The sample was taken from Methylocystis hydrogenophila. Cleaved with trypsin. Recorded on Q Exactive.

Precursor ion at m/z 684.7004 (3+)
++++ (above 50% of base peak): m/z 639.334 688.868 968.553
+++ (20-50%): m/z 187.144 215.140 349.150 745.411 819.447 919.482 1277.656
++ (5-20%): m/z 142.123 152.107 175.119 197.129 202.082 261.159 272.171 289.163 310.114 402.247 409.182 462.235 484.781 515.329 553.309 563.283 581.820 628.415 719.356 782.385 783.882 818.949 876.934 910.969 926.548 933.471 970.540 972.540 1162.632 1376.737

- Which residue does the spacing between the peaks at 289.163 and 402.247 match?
  They sit 113.084 apart, and that matches leucine or isoleucine (L/I) (residue mass 113.084).

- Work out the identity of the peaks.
  175.119 is y1 +R; 289.163 is y3 +GG; 402.247 is y4 +L; 515.329 is y5 +I; 628.415 is y6 +L; 968.553 is y9 +PNE; 484.781 is y9^2; 553.309 is y10^2 +H; 1162.632 is y11 +G; 581.820 is y11^2; 1277.656 is y12 +D; 639.334 is y12^2; 1376.737 is y13 +V; 688.868 is y13^2; 745.411 is y14^2 +L; 818.949 is y15^2 +F; 919.482 is y17^2 +SN; 215.140 is b2 +LT; 563.283 is b5 +SNF; 197.129 is b2-H2O; 187.144 is a2; 202.082 is internal SN; 261.159 is internal FL; 310.114 is internal DGH; 349.150 is internal SNF; 409.182 is internal VDGH; 462.235 is internal SNFL; 819.447 is y15^2 13C

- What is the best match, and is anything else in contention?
  #1 LTSNFLVDGHPNELILGGR (0.99)

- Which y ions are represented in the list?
  y1, y3, y4, y5, y6, y9, y10, y11, y12, y13, y14, y15 and y17.

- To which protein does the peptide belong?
  TonB-dependent receptor (F7D13_11190, A0ABX6EID4, Methylocystis rosea), residues 374 to 392; number of other genes with the same peptide: 1.

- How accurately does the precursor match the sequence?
  theoretical_mz=684.7006; error=-0.3 ppm.